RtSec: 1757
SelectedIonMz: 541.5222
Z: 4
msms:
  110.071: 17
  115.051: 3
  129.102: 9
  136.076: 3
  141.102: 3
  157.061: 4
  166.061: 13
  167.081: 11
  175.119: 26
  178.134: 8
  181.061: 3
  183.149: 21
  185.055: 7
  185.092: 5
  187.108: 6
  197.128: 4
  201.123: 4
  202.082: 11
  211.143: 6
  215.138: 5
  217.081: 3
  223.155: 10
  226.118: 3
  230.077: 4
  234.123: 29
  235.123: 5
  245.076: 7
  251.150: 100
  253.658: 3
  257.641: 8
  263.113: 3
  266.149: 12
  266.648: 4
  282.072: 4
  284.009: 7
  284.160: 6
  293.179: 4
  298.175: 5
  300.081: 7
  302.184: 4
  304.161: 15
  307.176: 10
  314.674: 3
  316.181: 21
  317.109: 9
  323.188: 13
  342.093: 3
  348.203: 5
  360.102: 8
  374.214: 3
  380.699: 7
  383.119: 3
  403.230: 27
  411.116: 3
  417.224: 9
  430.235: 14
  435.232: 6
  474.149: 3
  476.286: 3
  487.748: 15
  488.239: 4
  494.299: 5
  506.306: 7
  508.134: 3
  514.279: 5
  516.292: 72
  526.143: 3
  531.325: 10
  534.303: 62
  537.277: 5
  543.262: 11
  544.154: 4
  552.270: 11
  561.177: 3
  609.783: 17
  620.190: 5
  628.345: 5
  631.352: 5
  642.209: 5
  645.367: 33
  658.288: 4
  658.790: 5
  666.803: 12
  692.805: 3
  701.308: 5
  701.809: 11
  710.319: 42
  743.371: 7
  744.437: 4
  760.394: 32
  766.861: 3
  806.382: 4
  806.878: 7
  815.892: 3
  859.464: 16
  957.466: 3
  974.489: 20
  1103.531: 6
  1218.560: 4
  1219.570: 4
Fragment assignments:
- Imm-H, 110.071
- internal-PS-H2O, 167.081
- y1, 175.119
- internal-PI-CO, 183.149
- internal-PS, 185.092
- internal-SV, 187.108
- internal-VP, 197.128
- internal-IS, 201.123
- internal-SN, 202.082
- internal-PI, 211.143
- internal-DE-CO, 217.081
- a2, 223.155
- internal-ND, 230.077
- internal-DE, 245.076
- b2, 251.150
- internal-PSV-H2O, 266.149
- internal-PSV, 284.160
- internal-PIS, 298.175
- y2, 304.161
- b6-H2O++, 307.176
- y5-NH3++, 314.674
- b6++, 316.181
- internal-SND, 317.109
- y5++, 323.188
- internal-DED-H2O, 342.093
- b3, 348.203
- internal-DED, 360.102
- y6++, 380.699
- y3, 403.230
- b4-H2O, 417.224
- y7++, 430.235
- b4, 435.232
- internal-NDED, 474.149
- y8++, 487.748
- internal-PSVPI, 494.299
- a5, 506.306
- b5-H2O, 516.292
- y4, 531.325
- b5, 534.303
- y9-H2O++, 543.262
- y9++, 552.270
- y10++, 609.783
- y5-NH3, 628.345
- b6, 631.352
- y5, 645.367
- y11-NH3++, 658.288
- y11-NH3++ isotope, 658.790
- y11++, 666.803
- y12-NH3++, 701.809
- y12++, 710.319
- y6-NH3, 743.371
- b7, 744.437
- y6, 760.394
- y13++, 766.861
- y14-H2O++, 806.382
- y14-NH3++, 806.878
- y7, 859.464
- y8-NH3, 957.466
- y8, 974.489
- y9, 1103.531
- y10, 1218.560
- y10 isotope, 1219.570
Proposed peptide: LHPSVPISNDEDVDNKVER
Confidence: confident
Alternative assignments: -
Modified residues: none
Elemental formula: C91H147N27O34
Error: -0.3 ppm
Intensity explained: 81%
Bond coverage: 17 of 18
Taxon: Homo sapiens
Precursor neutral mass: 2162.060 Da

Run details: Sample from Homo sapiens. The experiment used HCD for fragmentation.